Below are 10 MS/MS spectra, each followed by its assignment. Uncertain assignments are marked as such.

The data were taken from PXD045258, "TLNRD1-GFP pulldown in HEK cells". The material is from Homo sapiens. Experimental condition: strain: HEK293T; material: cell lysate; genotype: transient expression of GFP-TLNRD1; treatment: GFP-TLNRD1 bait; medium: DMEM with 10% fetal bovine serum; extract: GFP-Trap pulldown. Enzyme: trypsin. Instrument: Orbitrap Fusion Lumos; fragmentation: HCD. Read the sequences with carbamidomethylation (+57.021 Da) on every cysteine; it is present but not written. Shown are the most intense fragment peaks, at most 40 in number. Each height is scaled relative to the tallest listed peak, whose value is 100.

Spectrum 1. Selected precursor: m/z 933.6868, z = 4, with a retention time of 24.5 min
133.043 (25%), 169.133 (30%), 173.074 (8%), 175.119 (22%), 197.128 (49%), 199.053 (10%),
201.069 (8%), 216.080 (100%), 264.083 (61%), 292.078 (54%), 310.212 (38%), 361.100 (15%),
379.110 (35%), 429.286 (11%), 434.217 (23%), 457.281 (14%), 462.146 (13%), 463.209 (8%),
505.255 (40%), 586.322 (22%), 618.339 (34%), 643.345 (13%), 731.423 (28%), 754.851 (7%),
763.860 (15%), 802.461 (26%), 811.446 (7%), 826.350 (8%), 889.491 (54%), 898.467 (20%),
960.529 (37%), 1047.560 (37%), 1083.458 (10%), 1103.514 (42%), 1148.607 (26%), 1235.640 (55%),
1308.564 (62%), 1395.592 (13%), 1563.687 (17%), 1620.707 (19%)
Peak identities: nothing assigned
Potential peptides: no reliable match

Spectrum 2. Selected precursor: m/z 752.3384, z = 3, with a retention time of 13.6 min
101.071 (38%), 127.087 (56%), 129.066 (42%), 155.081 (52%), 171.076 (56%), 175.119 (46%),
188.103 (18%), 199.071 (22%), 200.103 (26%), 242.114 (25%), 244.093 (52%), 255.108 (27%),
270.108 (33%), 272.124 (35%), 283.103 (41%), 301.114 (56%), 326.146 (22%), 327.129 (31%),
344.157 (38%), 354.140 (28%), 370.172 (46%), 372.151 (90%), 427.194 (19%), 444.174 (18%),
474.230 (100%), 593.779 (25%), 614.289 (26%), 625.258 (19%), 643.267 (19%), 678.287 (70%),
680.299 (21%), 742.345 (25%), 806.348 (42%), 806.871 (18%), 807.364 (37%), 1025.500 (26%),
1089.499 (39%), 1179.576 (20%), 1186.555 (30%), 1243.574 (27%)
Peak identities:
- 101.07: a2
- 129.07: b2
- 175.12: y1
- 188.10: a3
- 242.11: int(GP(+15.99)A)
- 255.11: b4-H2O
- 344.16: y3-NH3
- 370.17: int(P(+15.99)GAQ)
- 427.19: int(P(+15.99)GAQG)
- 474.23: y4
- 614.29: y6-CH4SO
- 678.29: y6
- 742.35: y7-CH4SO
- 806.35: y7
- 1025.50: y10-CH4SO
- 1089.50: y10
Potential peptides:
  GASGP(+15.99)AGP(+15.99)P(+15.99)GAQGP(+15.99)P(+15.99)GLQGM(+15.99)P(+15.99)GER - unlikely

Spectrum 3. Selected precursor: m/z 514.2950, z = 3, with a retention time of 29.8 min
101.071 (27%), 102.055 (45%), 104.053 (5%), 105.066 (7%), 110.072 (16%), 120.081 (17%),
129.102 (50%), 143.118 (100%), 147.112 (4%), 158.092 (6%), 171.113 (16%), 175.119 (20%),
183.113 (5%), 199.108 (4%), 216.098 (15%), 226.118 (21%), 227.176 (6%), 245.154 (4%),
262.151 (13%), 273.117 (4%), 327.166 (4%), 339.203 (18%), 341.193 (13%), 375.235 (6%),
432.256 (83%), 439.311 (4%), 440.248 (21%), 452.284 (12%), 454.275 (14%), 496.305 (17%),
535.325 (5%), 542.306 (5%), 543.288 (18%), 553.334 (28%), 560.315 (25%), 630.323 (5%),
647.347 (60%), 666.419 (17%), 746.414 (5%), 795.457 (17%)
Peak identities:
- 101.07: Imm-Q
- 102.06: Imm-E
- 158.09: y1-NH3
- 171.11: a2
- 175.12: y1
- 199.11: b2
- 216.10: int(SQ)
- 226.12: int(PQ)
- 227.18: int(LL)
- 262.15: y2
- 273.12: int(SQG)
- 327.17: b3
- 339.20: int(PQL)
- 375.24: y3
- 432.26: y4
- 440.25: b4
- 452.28: int(PQLL)
- 535.33: b5-H2O
- 542.31: y5-H2O
- 543.29: y5-NH3
- 553.33: b5
- 560.32: y5
- 630.32: y6-NH3
- 647.35: y6
- 666.42: b6
- 746.41: y7
- 795.46: b7
Potential peptides:
  TPQLLLEVSQGLSR - confident
Chemical formula: C67H117N19O22
Precursor error: +0.7 ppm
Bonds covered: 12 of 13
From protein: Talin rod domain-containing protein 1 (TLNRD1, Q9H1K6)
Location: 176-189
Organism: Homo sapiens

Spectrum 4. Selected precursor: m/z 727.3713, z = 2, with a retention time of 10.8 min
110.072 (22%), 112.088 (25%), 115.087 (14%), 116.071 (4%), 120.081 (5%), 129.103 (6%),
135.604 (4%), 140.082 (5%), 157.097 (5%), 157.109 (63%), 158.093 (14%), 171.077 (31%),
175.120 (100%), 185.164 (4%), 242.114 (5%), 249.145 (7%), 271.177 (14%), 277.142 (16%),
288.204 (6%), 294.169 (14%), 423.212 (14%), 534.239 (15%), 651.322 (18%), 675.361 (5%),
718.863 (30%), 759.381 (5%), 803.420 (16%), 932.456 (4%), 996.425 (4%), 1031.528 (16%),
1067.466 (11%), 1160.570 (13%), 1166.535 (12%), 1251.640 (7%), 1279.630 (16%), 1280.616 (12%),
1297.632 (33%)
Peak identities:
- 110.07: Imm-H
- 112.09: Imm-R-NH3
- 157.11: y1-H2O
- 158.09: y1-NH3
- 175.12: y1
- 271.18: y2-NH3
- 277.14: b2-NH3
- 288.20: y2
- 294.17: b2
- 423.21: b3
- 534.24: b9^2
- 651.32: b5
- 675.36: y6
- 718.86: parent-NH3^2
- 803.42: y7
- 932.46: y8
- 996.43: b8
- 1031.53: y9
- 1067.47: b9
- 1160.57: y10
- 1166.54: b10
- 1279.63: b11
- 1280.62: y11-NH3
- 1297.63: y11
Potential peptides:
  RHEVEQGCAVLR - confident
Chemical formula: C59H100N22O19S
Precursor error: +1.7 ppm
Bonds covered: 10 of 11
From protein: Talin rod domain-containing protein 1 (TLNRD1, Q9H1K6)
Location: 157-168
Organism: Homo sapiens

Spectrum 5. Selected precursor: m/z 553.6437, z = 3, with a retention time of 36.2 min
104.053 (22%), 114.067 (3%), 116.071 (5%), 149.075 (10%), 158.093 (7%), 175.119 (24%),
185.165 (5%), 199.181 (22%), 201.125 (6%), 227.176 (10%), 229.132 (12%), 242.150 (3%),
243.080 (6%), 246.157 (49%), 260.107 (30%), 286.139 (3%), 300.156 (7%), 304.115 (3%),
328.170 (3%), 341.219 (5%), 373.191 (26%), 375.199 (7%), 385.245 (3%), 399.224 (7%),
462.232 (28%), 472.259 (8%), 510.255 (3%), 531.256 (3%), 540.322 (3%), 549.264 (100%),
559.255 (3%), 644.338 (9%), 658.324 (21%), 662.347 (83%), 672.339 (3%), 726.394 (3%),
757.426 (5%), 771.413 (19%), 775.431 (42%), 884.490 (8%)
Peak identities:
- 104.05: Imm-M
- 158.09: y1-NH3
- 175.12: y1
- 199.18: int(LL-CO)
- 201.13: int(LS)
- 227.18: int(LL)
- 229.13: y2-NH3
- 242.15: int(QL)
- 243.08: b2-NH3
- 246.16: y2
- 260.11: b2
- 286.14: int(VAD)
- 300.16: int(ADL)
- 304.12: int(SSE)
- 341.22: int(QLV)
- 373.19: b3
- 375.20: y3
- 399.22: int(LVAD)
- 462.23: y4
- 472.26: b4
- 531.26: y5-H2O
- 549.26: y5
- 644.34: y6-H2O
- 658.32: b6
- 662.35: y6
- 757.43: y7-H2O
- 771.41: b7
- 775.43: y7
- 884.49: b8
Potential peptides:
  MQLVADLLLLSSEAR - confident
Chemical formula: C72H127N19O23S
Precursor error: +1.2 ppm
Bonds covered: 12 of 14
From protein: Talin rod domain-containing protein 1 (TLNRD1, Q9H1K6)
Location: 44-58
Organism: Homo sapiens

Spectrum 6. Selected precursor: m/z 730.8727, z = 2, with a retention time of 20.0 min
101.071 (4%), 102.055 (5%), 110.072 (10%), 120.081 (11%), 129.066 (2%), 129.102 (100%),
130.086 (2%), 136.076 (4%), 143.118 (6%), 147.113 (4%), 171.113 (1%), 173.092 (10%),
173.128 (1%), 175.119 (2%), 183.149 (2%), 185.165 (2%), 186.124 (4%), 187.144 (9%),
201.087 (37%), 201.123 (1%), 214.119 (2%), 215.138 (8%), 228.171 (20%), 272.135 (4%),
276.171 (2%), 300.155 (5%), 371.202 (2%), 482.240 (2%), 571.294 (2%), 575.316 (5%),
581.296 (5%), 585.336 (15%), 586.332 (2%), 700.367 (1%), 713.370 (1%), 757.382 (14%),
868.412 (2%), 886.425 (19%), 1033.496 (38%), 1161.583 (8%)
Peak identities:
- 102.06: Imm-E
- 120.08: Imm-F
- 173.09: a2
- 175.12: y1
- 187.14: int(TL-CO)
- 201.09: b2
- 215.14: int(TL)
- 228.17: int(VK)
- 272.14: y2
- 276.17: int(KF)
- 300.16: b3
- 371.20: y3
- 575.32: b5
- 581.30: y10^2
- 585.34: y5
- 700.37: y6
- 757.38: y7
- 868.41: y8-H2O
- 886.43: y8
- 1033.50: y9
- 1161.58: y10
Potential peptides:
  AEVKFEGDTLVN(-17.03)R - likely

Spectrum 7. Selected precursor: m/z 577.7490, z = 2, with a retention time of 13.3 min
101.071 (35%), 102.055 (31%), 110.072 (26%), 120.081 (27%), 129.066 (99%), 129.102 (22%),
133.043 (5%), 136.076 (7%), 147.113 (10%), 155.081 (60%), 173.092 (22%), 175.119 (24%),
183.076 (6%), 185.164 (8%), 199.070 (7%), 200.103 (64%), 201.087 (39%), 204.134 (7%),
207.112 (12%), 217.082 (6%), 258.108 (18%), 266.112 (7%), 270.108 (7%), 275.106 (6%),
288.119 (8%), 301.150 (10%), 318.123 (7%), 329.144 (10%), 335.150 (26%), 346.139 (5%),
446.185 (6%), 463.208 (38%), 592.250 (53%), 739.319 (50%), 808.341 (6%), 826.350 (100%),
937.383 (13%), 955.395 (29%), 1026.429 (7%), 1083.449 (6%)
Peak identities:
- 101.07: a2
- 102.06: Imm-E
- 120.08: Imm-F
- 129.07: b2
- 133.04: Imm-C(cam)
- 173.09: int(AE-CO)
- 175.12: y1
- 183.08: int(AE-H2O)
- 199.07: int(ES-H2O)
- 200.10: b3
- 201.09: int(AE)
- 217.08: int(ES)
- 258.11: int(EQ)
- 270.11: int(AES-H2O)
- 288.12: int(AES)
- 301.15: a4
- 318.12: y2-NH3
- 329.14: b4
- 335.15: y2
- 446.19: y3-NH3
- 463.21: y3
- 592.25: y4
- 739.32: y5
- 808.34: y6-H2O
- 826.35: y6
- 937.38: y7-H2O
- 955.40: y7
- 1026.43: y8
- 1083.45: y9
Potential peptides:
  AGAESFEQCR - confident
Chemical formula: C46H71N15O18S
Precursor error: +1.1 ppm
Bonds covered: 9 of 9
From protein: Talin rod domain-containing protein 1 (TLNRD1, Q9H1K6)
Location: 70-79
Organism: Homo sapiens

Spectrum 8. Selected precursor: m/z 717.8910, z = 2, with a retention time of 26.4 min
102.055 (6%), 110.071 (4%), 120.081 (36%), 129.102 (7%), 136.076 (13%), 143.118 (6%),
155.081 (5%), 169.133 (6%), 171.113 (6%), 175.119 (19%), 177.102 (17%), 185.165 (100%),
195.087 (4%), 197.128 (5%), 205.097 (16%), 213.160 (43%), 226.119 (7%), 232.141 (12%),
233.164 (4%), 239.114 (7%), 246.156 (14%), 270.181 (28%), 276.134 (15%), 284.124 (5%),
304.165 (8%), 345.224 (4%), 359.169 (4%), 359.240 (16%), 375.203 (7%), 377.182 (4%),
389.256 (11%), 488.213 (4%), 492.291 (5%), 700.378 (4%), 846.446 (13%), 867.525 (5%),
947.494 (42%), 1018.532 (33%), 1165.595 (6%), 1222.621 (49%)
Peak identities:
- 102.06: Imm-E
- 120.08: Imm-F
- 143.12: int(LG-CO)
- 171.11: int(LG)
- 175.12: y1
- 177.10: int(GF-CO)
- 185.17: a2
- 205.10: int(GF)
- 213.16: b2
- 226.12: int(PQ)
- 232.14: y2
- 270.18: b3
- 276.13: int(QF)
- 304.17: int(VGF)
- 345.22: y3
- 375.20: int(VGFA)
- 377.18: int(GFAT)
- 492.29: y4
- 846.45: y7
- 947.49: y8
- 1018.53: y9
- 1165.60: y10
- 1222.62: y11
Potential peptides:
  LVGFATEPQFLGR - confident
Chemical formula: C67H103N17O18
Precursor error: +0.5 ppm
Bonds covered: 9 of 12
From protein: Talin rod domain-containing protein 1 (TLNRD1, Q9H1K6)
Location: 261-273
Organism: Homo sapiens

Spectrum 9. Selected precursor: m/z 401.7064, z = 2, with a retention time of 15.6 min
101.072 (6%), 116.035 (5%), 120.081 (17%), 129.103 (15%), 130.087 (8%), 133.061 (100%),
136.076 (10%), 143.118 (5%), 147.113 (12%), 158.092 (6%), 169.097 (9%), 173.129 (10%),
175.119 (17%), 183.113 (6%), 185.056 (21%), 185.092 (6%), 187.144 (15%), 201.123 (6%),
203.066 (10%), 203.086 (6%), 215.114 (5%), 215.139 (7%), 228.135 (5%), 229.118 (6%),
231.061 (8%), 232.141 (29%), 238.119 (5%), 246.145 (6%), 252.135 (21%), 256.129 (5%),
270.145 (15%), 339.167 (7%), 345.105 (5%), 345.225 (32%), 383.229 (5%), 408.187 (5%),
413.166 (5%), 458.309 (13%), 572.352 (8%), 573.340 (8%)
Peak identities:
- 158.09: y1-NH3
- 175.12: y1
- 203.07: a2
- 215.11: y2-NH3
- 231.06: b2
- 232.14: y2
- 345.11: b3
- 345.23: y3
- 458.31: y4
- 572.35: y5
Potential peptides:
  DN(+0.98)NLLGR - probable
Chemical formula: C32H55N11O13
Precursor error: +0.2 ppm
Bonds covered: 5 of 6

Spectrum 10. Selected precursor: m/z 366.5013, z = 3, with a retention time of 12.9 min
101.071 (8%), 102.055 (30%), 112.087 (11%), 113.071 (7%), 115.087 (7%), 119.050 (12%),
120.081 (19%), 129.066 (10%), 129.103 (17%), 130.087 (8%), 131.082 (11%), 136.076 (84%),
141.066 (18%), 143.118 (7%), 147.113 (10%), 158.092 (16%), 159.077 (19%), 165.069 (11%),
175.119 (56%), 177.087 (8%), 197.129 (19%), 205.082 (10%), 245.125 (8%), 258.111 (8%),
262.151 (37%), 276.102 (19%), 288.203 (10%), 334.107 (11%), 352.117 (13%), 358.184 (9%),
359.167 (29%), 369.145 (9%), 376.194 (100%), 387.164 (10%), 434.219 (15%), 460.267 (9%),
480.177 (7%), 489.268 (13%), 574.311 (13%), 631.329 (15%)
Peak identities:
- 101.07: Imm-Q
- 102.06: Imm-E
- 112.09: Imm-R-NH3
- 158.09: y1-NH3
- 175.12: y1
- 245.13: y2-NH3
- 258.11: int(QE)
- 262.15: y2
- 334.11: b3-H2O
- 352.12: b3
- 358.18: y3-H2O
- 359.17: y3-NH3
- 376.19: y3
- 480.18: b4
Potential peptides:
  STM(+31.99)QELNSR - probable
Chemical formula: C41H72N14O19S
Precursor error: +0.2 ppm
Bonds covered: 5 of 8
From protein: Keratin, type I cytoskeletal 9 (KRT9, P35527)
Location: 155-163
Organism: Homo sapiens